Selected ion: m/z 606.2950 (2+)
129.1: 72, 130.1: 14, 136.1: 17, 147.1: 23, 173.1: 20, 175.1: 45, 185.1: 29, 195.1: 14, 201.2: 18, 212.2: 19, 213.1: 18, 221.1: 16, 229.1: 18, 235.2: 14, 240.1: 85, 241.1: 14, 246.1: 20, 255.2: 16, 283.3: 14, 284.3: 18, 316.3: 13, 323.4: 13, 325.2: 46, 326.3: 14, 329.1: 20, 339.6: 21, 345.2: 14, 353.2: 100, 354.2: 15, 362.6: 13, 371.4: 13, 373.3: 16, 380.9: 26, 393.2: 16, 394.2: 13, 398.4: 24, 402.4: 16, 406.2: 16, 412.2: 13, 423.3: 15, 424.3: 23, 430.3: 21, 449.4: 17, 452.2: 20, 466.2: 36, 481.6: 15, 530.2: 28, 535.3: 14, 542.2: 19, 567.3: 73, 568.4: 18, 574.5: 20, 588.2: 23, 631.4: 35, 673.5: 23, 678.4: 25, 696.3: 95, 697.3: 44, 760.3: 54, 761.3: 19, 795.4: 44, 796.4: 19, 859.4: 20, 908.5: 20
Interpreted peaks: y_1 +R at 175.1, y_2 +A at 246.1, y_3 +M[Oxidation] at 393.2, y_4 +H at 530.2, y_5 +T at 631.4, y_5++ at 316.3, y_6 +E at 760.3, y_6++ at 380.9, y_7 +V at 859.4, y_7++ at 430.3, b_2 +[Ammonia-loss]-QQ at 240.1, b_3 +L at 353.2, b_4 +V at 452.2, a_3 at 325.2, a_4 at 424.3, b_3 isotope at 354.2, y_6 isotope at 761.3
Proposed peptide: [Ammonia-loss]-QQLVETHM[Oxidation]AR (secure, 99%)
Precursor mass error: -0.8 ppm | Protein: Amyloid-beta precursor protein (App, P12023) | Position in protein: 451-460 | Precursor neutral mass: 1210.575 Da | Stretches of unproven order: Q1-Q2

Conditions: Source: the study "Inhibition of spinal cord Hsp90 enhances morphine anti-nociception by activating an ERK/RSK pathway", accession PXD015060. Organism(s): Mus musculus. The sample: material: spinal cord lysate; extract: SDS-PAGE gel slice, in-gel trypsin digest. Instrument: Orbitrap Fusion Lumos. Fragment tolerance: 0.5 m/z.